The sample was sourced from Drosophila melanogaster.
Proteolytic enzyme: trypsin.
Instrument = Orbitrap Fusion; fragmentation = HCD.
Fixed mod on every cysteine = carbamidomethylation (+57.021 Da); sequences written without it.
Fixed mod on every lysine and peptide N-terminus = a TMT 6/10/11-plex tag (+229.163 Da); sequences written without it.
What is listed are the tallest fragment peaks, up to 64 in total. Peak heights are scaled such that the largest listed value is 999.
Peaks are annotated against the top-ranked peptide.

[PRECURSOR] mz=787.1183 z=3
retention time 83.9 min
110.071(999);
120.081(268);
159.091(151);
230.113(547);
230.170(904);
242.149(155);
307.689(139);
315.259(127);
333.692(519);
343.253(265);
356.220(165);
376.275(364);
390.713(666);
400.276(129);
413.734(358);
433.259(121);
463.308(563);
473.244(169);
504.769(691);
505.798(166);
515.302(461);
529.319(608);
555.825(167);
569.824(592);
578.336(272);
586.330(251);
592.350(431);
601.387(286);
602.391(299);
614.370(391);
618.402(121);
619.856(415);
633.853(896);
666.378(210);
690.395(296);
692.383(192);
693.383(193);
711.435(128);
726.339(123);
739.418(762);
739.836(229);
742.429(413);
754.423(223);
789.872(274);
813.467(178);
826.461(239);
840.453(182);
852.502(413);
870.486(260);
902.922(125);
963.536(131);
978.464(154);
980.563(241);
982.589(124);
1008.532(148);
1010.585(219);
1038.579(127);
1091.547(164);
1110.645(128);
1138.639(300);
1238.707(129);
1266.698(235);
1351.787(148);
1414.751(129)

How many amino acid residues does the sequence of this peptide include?
Peptide length = 16 residues.

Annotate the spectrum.
120.081 = imm(F) | 230.170 = intact tag | 315.259 = a1 | 343.253 = b1 | 356.220 = b4++ | 376.275 = y1 | 413.734 = b5++ | 463.308 = y2 | 505.798 = b7++ | 569.824 = b8++ | 592.350 = y3 | 633.853 = b9++ | 666.378 = y9-H2O++ | 690.395 = b10++ | 711.435 = b4 | 739.418 = y4 | 754.423 = b11++ | 826.461 = b5 | 852.502 = y5 | 963.536 = y6-NH3 | 980.563 = y6 | 982.589 = a7 | 1010.585 = b7 | 1110.645 = a8 | 1138.639 = b8 | 1238.707 = a9 | 1266.698 = b9

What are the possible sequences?
IRPDDALQQLQIFESK - almost certain

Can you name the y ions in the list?
y1, y2, y3, y4, y5 and y6.

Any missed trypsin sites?
None.

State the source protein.
Dynein heavy chain, cytoplasmic (Dhc64C, P37276), residues 1261 to 1276.